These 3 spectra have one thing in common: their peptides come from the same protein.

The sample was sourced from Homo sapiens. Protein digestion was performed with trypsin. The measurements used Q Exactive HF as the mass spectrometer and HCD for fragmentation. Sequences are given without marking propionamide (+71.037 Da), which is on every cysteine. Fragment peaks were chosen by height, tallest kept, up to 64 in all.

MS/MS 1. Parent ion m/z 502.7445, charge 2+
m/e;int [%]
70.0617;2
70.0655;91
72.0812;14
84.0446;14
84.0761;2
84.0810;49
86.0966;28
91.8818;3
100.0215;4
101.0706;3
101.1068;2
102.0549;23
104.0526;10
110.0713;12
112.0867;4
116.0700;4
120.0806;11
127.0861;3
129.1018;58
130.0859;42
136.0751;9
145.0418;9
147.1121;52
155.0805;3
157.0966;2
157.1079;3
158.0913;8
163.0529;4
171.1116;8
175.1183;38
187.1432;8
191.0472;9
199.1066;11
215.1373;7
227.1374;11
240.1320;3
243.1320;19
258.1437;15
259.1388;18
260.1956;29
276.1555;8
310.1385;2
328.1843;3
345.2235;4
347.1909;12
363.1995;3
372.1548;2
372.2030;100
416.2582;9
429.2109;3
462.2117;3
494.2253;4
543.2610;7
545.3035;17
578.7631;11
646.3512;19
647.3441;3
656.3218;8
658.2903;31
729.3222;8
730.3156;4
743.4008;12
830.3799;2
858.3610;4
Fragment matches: 147.1121 = y1 +K, 276.1555 = y2 +E, 347.1909 = y3 +A, 462.2117 = y4 +D, 543.2610 = b4, 658.2903 = b5 +D, 729.3222 = b6 +A, 858.3610 = b7 +E, 129.1018 = y1-H2O, 130.0859 = y1-NH3, 258.1437 = y2-H2O, 830.3799 = y7-H2O, 494.2253 = parent-NH3++, 84.0446 = imm(E-H2O), 84.0810 = imm(K-NH3), 101.1068 = imm(K), 102.0549 = imm(E), 112.0867 = imm(R-NH3)
Putative peptide: RAWEDAEK (high)
Probable second peptide in the scan: CSPTEAAVR, charge 2, m/z 502.74; its peaks: 175.1183 = y1, 345.2235 = y3, 416.2582 = y4, 545.3035 = y5, 743.4008 = y7

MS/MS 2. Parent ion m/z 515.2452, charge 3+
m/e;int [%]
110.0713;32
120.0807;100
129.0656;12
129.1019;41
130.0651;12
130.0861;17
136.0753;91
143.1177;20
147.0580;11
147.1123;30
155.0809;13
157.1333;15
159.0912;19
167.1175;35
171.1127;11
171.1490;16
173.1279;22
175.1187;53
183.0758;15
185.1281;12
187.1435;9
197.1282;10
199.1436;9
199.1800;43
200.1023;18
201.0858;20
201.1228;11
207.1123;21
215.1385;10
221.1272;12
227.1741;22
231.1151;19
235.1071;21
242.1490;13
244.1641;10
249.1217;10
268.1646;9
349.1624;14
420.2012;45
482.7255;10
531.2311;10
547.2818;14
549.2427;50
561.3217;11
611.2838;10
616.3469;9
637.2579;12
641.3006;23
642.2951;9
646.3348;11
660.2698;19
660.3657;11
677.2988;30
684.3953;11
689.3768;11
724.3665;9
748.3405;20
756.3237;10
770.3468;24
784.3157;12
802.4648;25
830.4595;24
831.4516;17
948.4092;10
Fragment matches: 175.1187 = y1 +R, 349.1624 = y2 +C, 420.2012 = y3 +A, 549.2427 = y4 +E, 677.2988 = y5 +Q, 748.3405 = y6 +A, 948.4092 = y8 +AE, 235.1071 = b2 +YA, 531.2311 = y4-H2O, 660.2698 = y5-NH3, 207.1123 = a2, 120.0807 = imm(F), 136.0753 = imm(Y)
Putative peptide: YALTFAEAQEACR (high)

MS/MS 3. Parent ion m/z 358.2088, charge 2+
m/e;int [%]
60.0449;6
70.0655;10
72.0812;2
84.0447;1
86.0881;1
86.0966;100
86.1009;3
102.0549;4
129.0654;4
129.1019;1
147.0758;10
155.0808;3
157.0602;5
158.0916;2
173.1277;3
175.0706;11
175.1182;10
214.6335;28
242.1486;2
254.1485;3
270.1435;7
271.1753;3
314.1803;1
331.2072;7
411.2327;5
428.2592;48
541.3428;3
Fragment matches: 175.1182 = y1 +R, 331.2072 = y3 +GV, 428.2592 = y4 +P, 214.6335 = y4++, 541.3428 = y5 +L, 271.1753 = y5++, 175.0706 = b2 +SS, 158.0916 = y1-NH3, 314.1803 = y3-NH3, 411.2327 = y4-NH3, 157.0602 = b2-H2O, 270.1435 = b3-H2O, 60.0449 = a1, 147.0758 = a2, 155.0808 = int(PG), 254.1485 = int(PGV), 70.0655 = imm(P), 72.0812 = imm(V), 86.0966 = imm(L/I)
Putative peptide: SSLPGVR (high)

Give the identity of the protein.
Neurocan core protein (NCAN, O14594).

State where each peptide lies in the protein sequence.
YALTFAEAQEACR (171-183), SSLPGVR (232-238), RAWEDAEK (1107-1114).

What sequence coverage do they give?
Coverage by residue: 28 of 1321 (2%).